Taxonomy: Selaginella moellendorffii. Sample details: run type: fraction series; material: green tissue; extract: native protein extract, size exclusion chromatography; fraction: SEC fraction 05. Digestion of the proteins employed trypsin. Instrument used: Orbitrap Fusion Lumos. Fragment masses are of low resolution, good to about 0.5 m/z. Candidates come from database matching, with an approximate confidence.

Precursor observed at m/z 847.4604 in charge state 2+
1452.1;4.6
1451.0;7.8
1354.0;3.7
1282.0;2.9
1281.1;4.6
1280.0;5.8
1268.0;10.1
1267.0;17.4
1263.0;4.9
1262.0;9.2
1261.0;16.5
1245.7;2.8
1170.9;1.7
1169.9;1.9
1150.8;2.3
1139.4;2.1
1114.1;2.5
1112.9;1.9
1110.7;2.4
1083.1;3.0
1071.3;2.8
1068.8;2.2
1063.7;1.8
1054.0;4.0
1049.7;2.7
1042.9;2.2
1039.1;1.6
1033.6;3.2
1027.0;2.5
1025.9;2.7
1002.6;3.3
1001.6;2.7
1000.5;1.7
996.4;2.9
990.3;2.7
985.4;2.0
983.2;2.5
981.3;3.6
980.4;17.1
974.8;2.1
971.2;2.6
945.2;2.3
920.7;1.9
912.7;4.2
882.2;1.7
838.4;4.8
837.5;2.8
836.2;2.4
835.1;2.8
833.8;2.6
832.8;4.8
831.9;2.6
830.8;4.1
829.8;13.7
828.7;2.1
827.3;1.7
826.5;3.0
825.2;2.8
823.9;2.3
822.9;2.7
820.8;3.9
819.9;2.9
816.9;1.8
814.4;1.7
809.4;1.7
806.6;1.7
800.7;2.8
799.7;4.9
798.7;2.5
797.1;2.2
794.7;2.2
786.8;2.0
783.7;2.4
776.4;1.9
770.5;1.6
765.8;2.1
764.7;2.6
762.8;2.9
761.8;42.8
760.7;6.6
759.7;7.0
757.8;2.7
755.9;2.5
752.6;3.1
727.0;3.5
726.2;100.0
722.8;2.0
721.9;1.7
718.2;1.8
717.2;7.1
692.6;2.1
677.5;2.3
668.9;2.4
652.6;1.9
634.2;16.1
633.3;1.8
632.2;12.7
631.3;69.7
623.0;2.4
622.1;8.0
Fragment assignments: y12++ 634.2; y14++ 726.2; y15++ 761.8; b9-H2O 764.7; y7 799.7; y7 isotope 800.7; y8 912.7; y12 1267.0; y12 isotope 1268.0; y13 1354.0; y14 1451.0; y14 isotope 1452.1
ID: TAAPSPGSLLFSSAFLK [0.99]
PTMs: none | Chemical formula: C79H124N18O23 | Calculated monoisotopic mass: 1692.9087 Da | Intensity explained: 37% | Bonds covered: 6 of 16 | Observed mass: 1692.906 Da | Residues the ladder does not order: T1-A2, P6-L9, F11-K17